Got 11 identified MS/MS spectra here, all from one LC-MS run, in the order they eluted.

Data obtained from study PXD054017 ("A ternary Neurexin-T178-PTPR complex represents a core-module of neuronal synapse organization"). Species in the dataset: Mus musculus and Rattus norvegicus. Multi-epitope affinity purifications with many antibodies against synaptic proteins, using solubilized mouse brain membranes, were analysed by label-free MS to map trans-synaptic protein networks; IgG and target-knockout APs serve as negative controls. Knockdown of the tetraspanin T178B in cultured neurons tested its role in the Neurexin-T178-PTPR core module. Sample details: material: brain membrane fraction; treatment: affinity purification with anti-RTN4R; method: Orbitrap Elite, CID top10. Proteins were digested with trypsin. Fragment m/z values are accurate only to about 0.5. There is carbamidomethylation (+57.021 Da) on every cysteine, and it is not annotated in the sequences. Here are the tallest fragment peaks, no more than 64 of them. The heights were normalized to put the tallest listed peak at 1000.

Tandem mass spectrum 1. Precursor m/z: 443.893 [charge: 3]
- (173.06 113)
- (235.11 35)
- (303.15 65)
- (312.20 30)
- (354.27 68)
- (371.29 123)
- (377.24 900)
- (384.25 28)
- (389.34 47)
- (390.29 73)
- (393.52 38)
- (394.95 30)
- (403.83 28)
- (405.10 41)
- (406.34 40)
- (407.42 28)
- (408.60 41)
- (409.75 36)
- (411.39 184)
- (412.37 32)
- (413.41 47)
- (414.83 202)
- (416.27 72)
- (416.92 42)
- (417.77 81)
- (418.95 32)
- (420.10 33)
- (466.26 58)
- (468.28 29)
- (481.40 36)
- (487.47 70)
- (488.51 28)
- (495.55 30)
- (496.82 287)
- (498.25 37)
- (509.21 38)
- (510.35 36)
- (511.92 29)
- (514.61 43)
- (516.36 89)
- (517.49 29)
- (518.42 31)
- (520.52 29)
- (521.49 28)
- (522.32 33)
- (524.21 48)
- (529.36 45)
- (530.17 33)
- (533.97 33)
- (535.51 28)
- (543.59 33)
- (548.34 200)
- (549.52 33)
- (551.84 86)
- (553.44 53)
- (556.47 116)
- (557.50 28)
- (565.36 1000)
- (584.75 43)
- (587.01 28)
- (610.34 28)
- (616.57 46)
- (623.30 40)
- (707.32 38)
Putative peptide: SIHREPGSYAGR 0.99
Fragment assignments:
| m/z | ion |
|---|---|
| 565.36 | y(10)^2 |
| 377.24 | y(10)^3 |
| 496.82 | y(9)^2 |
| 556.47 | y(10)-H2O^2 |
| 173.06 | a(2) |
| 303.15 | y(3) |
| 553.44 | y(5) |
| 623.30 | b(5) |
| 707.32 | y(7) |
| 610.34 | y(6) |

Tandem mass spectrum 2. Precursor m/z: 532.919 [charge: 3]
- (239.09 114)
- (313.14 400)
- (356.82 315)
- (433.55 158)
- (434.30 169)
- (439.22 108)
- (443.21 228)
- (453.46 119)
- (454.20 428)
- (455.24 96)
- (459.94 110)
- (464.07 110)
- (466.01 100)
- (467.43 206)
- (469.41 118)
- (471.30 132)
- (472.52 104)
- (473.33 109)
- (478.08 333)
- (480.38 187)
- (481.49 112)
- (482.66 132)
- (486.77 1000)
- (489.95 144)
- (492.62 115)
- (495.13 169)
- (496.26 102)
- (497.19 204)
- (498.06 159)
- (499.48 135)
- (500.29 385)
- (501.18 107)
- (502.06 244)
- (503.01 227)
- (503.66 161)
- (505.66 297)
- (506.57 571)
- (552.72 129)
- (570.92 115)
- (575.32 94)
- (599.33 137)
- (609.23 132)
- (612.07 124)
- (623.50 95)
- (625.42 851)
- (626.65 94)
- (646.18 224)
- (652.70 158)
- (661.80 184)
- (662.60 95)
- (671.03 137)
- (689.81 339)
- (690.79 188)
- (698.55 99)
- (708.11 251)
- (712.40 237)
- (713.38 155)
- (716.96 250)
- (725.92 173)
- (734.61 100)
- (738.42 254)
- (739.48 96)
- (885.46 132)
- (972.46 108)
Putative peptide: THSLCNGDSPGPVQK 0.99
Fragment assignments:
| m/z | ion |
|---|---|
| 486.77 | b(9)^2 |
| 625.42 | y(6) |
| 313.14 | y(6)^2 |
| 356.82 | y(7)^2 |
| 712.40 | y(7) |
| 443.21 | b(8)^2 or y(9)^2 |
| 661.80 | b(13)^2 |
| 725.92 | b(14)^2 |
| 599.33 | b(5) |
| 471.30 | y(4) |
| 885.46 | b(8) |
| 239.09 | b(2) |
| 972.46 | b(9) |
| 439.22 | b(4) |

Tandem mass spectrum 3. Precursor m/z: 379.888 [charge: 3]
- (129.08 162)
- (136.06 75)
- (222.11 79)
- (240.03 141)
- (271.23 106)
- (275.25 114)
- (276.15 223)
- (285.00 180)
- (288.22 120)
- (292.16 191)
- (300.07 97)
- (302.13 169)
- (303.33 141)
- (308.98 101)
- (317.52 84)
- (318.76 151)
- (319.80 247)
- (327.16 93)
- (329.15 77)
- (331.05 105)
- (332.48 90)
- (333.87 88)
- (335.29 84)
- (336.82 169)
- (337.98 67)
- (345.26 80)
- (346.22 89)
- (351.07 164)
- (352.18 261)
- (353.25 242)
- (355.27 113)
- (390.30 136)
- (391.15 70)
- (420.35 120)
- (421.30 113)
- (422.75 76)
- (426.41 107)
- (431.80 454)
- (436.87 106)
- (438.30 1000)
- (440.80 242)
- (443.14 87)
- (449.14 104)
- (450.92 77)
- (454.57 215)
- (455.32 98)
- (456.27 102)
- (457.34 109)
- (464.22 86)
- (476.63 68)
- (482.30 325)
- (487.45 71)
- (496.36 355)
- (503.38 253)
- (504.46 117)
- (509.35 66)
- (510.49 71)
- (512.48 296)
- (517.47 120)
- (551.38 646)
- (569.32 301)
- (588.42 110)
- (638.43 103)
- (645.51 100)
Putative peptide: EKELSLYKK 0.99
Fragment assignments:
| m/z | ion |
|---|---|
| 438.30 | y(3) |
| 551.38 | y(4) |
| 431.80 | y(7)-H2O^2 or b(7)^2 |
| 496.36 | b(8)^2 |
| 482.30 | b(4)-H2O |
| 569.32 | b(5)-H2O |
| 319.80 | y(5)^2 |
| 440.80 | y(7)^2 |
| 276.15 | y(4)^2 |
| 275.25 | y(2) |
| 638.43 | y(5) |
| 136.06 | immonium Y |
| 487.45 | b(8)-H2O^2 |

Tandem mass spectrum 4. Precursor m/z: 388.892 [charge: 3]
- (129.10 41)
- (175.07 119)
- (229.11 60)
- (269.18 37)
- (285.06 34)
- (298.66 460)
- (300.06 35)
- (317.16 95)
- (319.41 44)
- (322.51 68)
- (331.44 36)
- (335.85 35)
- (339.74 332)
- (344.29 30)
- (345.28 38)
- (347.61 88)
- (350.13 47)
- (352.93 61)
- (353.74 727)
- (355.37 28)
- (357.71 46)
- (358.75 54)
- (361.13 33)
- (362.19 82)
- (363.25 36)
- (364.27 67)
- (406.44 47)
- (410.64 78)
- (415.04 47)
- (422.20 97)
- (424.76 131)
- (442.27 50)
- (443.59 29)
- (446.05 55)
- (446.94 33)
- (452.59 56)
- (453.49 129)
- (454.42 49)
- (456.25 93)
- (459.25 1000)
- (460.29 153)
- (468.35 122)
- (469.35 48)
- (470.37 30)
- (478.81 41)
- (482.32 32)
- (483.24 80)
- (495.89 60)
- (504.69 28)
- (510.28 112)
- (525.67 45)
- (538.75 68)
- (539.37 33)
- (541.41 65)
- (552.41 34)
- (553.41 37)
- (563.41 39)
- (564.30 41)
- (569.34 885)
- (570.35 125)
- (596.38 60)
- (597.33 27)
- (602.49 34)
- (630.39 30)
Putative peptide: RLDALHAAAAR 0.99
Fragment assignments:
| m/z | ion |
|---|---|
| 459.25 | y(5) |
| 569.34 | b(5) |
| 353.74 | b(6)^2 |
| 298.66 | y(6)^2 |
| 424.76 | b(8)^2 |
| 570.35 | b(5) iso1 |
| 175.07 | y(1) |
| 317.16 | y(3) |
| 456.25 | b(4) |
| 596.38 | y(6) |
| 129.10 | a(1) |
| 597.33 | y(6) iso1 |

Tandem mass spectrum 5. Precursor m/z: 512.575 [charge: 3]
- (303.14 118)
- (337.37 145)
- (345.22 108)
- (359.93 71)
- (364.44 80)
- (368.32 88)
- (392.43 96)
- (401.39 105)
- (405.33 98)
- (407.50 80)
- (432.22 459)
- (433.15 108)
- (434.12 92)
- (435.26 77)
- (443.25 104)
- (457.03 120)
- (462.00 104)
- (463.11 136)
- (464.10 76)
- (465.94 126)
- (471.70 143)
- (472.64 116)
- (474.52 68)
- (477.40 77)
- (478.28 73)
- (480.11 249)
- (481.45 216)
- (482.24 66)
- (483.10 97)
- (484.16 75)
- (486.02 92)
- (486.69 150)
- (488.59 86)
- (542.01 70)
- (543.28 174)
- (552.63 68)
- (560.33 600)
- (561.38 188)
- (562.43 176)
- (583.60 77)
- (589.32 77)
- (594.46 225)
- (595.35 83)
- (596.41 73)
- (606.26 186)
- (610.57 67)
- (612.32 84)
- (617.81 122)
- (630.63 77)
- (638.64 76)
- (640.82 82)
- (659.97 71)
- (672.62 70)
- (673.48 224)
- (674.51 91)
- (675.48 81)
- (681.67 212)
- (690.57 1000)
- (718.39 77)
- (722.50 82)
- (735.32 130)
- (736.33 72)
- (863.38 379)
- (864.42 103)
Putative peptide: AQENYEQLQEQR 0.99
Fragment assignments:
| m/z | ion |
|---|---|
| 560.33 | y(4) |
| 432.22 | y(3) |
| 863.38 | b(7) |
| 673.48 | y(5) |
| 561.38 | y(4) iso1 |
| 606.26 | b(5) |
| 543.28 | y(4)-NH3 |
| 337.37 | y(5)^2 |
| 735.32 | b(6) |
| 465.94 | y(7)^2 |
| 303.14 | y(2) |
| 433.15 | y(3) iso1 |
| 401.39 | y(6)^2 |
| 443.25 | b(4) |
| 864.42 | b(7) iso1 |
| 674.51 | y(5) iso1 |
| 368.32 | b(6)^2 |
| 589.32 | b(5)-NH3 |
| 736.33 | b(6) iso1 |

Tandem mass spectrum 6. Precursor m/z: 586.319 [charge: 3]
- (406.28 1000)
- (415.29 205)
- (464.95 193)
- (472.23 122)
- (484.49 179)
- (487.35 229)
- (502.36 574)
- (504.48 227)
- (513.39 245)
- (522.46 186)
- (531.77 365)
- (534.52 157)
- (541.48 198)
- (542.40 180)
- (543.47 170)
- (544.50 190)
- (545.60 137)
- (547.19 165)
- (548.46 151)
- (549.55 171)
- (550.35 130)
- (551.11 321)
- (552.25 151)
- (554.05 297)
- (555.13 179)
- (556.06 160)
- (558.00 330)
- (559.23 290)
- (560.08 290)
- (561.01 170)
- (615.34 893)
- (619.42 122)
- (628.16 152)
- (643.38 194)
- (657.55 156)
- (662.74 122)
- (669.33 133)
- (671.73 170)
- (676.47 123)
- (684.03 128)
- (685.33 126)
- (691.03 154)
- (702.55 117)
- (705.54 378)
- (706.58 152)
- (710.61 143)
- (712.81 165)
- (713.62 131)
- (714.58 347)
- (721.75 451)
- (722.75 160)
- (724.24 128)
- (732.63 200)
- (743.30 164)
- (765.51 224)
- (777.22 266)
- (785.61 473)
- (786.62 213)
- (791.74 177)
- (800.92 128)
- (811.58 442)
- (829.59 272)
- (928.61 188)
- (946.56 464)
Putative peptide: VGASTKLDSSPVLSPGNK 0.99
Fragment assignments:
| m/z | ion |
|---|---|
| 406.28 | y(8)^2 |
| 615.34 | y(6) |
| 502.36 | y(5) |
| 946.56 | b(10) |
| 721.75 | y(14)^2 |
| 811.58 | y(8) |
| 714.58 | y(7) |
| 551.11 | y(11)^2 |
| 829.59 | y(17)^2 |
| 765.51 | y(15)^2 |
| 415.29 | y(4) |
| 522.46 | b(11)^2 |
| 657.55 | b(7) |
| 800.92 | y(16)^2 |

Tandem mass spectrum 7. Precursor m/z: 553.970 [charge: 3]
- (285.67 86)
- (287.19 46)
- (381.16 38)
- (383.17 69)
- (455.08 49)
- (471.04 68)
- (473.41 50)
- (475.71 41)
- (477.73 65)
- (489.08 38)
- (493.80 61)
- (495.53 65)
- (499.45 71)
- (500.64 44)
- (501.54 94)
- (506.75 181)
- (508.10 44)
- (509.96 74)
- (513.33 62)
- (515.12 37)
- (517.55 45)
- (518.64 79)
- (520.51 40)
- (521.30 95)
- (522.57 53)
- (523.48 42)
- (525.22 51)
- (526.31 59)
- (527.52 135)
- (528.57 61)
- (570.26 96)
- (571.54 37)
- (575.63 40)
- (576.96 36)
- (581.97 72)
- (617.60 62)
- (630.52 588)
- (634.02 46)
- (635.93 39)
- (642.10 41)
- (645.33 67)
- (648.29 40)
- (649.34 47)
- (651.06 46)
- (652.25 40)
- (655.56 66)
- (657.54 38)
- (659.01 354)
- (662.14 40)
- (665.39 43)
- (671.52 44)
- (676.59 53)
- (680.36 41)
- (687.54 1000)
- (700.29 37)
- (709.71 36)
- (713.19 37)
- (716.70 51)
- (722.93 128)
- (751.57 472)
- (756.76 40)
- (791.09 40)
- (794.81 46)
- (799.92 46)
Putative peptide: ASGAGGPPRPELPAGVAR 0.99
Fragment assignments:
| m/z | ion |
|---|---|
| 687.54 | y(14)^2 |
| 630.52 | y(12)^2 |
| 751.57 | y(16)^2 |
| 659.01 | y(13)^2 |
| 722.93 | y(15)^2 |
| 570.26 | y(6) |
| 501.54 | y(16)^3 |
| 285.67 | y(6)^2 |
| 287.19 | b(4) |

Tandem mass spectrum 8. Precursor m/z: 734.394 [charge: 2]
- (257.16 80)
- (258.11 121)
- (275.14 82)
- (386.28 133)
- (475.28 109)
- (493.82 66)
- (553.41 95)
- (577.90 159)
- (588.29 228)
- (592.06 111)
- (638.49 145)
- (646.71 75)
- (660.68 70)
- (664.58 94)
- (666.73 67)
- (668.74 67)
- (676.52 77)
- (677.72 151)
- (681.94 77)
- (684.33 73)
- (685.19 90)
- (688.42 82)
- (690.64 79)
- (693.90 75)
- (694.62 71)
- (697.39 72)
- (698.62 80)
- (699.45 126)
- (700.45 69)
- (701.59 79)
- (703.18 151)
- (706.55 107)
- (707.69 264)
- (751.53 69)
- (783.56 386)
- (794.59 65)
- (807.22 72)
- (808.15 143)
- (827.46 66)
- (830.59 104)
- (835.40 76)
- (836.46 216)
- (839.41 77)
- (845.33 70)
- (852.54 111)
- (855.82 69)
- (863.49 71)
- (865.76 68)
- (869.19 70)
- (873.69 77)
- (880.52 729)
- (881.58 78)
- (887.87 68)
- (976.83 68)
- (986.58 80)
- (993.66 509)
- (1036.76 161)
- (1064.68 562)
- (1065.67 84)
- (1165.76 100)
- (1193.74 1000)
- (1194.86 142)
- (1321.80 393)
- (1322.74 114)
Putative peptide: [-17.0265]-QLQERLELAEQK 0.99
Fragment assignments:
| m/z | ion |
|---|---|
| 1193.74 | b(10) |
| 880.52 | b(7) |
| 1064.68 | b(9) |
| 993.66 | b(8) |
| 1321.80 | b(11) |
| 638.49 | b(5) |
| 1194.86 | b(10) iso1 |
| 386.28 | y(3)-H2O |
| 699.45 | y(6)-H2O |
| 1322.74 | b(11) iso1 |
| 852.54 | a(7) |
| 475.28 | y(4) |
| 830.59 | y(7) |
| 1165.76 | a(10) |
| 1065.67 | b(9) iso1 |
| 275.14 | y(2) |
| 986.58 | y(8) |
| 881.58 | b(7) iso1 |
| 863.49 | b(7)-NH3 |
| 751.53 | b(6) |
| 493.82 | y(8)^2 |

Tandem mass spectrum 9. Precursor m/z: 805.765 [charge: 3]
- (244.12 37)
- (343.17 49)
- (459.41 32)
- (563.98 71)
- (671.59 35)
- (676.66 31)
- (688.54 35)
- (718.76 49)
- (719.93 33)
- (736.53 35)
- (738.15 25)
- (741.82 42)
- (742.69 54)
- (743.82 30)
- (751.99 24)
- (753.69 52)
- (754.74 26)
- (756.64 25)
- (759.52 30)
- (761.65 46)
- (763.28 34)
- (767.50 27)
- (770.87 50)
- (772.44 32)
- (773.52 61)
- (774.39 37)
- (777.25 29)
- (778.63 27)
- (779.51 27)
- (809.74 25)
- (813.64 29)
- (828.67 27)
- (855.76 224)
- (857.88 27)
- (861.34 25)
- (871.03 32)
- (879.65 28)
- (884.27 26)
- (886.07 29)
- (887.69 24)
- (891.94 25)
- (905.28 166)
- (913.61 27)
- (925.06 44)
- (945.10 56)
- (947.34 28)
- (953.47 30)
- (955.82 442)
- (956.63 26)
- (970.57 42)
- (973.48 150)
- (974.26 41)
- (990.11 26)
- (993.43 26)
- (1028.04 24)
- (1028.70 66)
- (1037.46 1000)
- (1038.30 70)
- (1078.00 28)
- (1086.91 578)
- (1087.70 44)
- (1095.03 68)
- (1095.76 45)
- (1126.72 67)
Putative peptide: DQVYTVNLNEIPQTEVIPSKK 0.90
Fragment assignments:
| m/z | ion |
|---|---|
| 1037.46 | y(18)^2 |
| 1086.91 | y(19)^2 |
| 955.82 | y(17)^2 |
| 855.76 | y(15)^2 |
| 905.28 | y(16)^2 |
| 563.98 | y(10)^2 |
| 1126.72 | y(10) |
| 343.17 | b(3) |
| 244.12 | b(2) |
| 671.59 | y(6) |
| 459.41 | y(4) |

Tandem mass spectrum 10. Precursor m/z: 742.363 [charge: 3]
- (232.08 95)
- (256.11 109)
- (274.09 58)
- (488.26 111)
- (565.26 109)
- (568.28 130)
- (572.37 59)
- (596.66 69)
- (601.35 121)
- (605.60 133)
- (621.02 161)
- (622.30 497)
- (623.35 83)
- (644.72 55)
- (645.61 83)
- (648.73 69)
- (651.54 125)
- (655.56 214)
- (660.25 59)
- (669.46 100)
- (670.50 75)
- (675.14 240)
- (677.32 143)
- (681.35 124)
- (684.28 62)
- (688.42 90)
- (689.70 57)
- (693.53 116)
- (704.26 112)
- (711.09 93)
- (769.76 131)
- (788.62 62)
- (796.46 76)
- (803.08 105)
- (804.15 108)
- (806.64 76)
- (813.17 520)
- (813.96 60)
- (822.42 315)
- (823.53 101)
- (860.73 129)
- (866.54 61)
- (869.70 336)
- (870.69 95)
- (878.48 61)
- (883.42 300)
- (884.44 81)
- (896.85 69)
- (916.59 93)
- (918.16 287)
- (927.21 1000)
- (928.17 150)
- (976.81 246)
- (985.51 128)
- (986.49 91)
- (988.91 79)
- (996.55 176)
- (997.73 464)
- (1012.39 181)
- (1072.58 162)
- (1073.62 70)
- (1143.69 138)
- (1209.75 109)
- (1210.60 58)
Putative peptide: DSAVDLSSLKHSYSLGFADGR 0.99
Fragment assignments:
| m/z | ion |
|---|---|
| 927.21 | y(17)^2 |
| 813.17 | y(15)^2 |
| 622.30 | y(6) |
| 997.73 | b(19)^2 |
| 869.70 | y(16)^2 |
| 822.42 | y(8) |
| 918.16 | y(17)-H2O^2 |
| 976.81 | y(18)^2 |
| 675.14 | y(19)^3 |
| 1012.39 | y(19)^2 |
| 1072.58 | y(10) |
| 621.02 | b(12)^2 |
| 605.60 | y(11)^2 |
| 769.76 | y(14)^2 |
| 568.28 | b(11)-H2O^2 |
| 985.51 | y(9) |
| 651.54 | y(18)^3 |
| 601.35 | b(6) |
| 693.53 | b(13)-H2O^2 |
| 704.26 | y(20)^3 |
| 488.26 | b(5) |
| 1209.75 | y(11) |
| 256.11 | b(3)-H2O |
| 565.26 | y(5) |
| 823.53 | y(8) iso1 |
| 669.46 | y(12)^2 |
| 232.08 | y(2) |
| 986.49 | y(9) iso1 |
| 688.42 | b(7) |
| 623.35 | y(6) iso1 |
| 1073.62 | y(10) iso1 |
| 274.09 | b(3) |
| 1210.60 | y(11) iso1 |

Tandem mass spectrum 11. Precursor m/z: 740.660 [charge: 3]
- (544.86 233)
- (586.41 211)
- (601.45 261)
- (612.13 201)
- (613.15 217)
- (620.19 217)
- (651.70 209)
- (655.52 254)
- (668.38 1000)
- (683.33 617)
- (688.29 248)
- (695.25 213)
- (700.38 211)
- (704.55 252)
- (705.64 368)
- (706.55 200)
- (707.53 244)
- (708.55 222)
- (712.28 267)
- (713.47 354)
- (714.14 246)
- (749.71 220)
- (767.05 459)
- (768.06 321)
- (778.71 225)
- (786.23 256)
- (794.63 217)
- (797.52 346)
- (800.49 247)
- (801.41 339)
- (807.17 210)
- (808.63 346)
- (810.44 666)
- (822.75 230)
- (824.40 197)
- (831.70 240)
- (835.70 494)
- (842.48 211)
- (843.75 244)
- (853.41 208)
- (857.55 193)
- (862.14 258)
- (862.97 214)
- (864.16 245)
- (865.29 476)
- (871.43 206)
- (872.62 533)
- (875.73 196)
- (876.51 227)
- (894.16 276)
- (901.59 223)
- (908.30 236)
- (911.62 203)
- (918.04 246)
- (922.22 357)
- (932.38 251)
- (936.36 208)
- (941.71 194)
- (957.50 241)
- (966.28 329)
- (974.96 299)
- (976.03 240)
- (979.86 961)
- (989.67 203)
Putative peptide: GGSSPSQSPCSDFEEPWLPR 0.90
Fragment assignments:
| m/z | ion |
|---|---|
| 668.38 | y(5) |
| 810.44 | y(13)^2 |
| 767.05 | y(12)^2 |
| 797.52 | y(6) |
| 966.28 | y(16)^2 or b(18)-H2O^2 |
| 974.96 | b(18)^2 |
| 601.45 | b(7) |
| 688.29 | b(8) |
| 918.04 | y(15)^2 |